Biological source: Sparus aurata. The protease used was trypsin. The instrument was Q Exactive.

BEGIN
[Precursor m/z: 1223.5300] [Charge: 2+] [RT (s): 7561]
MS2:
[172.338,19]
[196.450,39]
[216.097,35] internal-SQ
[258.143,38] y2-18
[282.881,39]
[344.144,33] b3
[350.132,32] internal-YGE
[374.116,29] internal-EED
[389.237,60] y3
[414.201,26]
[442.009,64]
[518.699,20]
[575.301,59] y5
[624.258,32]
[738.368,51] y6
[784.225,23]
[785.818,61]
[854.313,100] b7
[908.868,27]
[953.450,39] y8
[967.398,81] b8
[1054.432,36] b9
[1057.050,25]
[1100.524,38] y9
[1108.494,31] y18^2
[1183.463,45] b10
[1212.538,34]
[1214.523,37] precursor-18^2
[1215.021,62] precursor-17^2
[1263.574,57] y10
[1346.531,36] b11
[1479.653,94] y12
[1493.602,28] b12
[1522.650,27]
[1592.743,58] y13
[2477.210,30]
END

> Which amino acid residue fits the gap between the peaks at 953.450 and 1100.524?
Taking the difference yields 147.074, in agreement with phenylalanine (F), residue mass 147.068.

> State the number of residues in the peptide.
Length: 20 residues.

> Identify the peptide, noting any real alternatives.
DDIEEDHLSEYFSQYGEIEK
Confidence: 0.99

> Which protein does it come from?
Heteroous nuclear ribonucleoprotein A0 (HNRNPA0, A0A671YDI5), residues 106 to 125.

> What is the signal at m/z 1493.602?
What appears at m/z 1493.602 is b12, namely the first 12 residues (DDIEEDHLSEYF), charge 1+.

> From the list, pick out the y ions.
y3, y5, y6, y8, y9, y10, y12, y13 and y18.

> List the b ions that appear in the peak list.
b3, b7, b8, b9, b10, b11 and b12.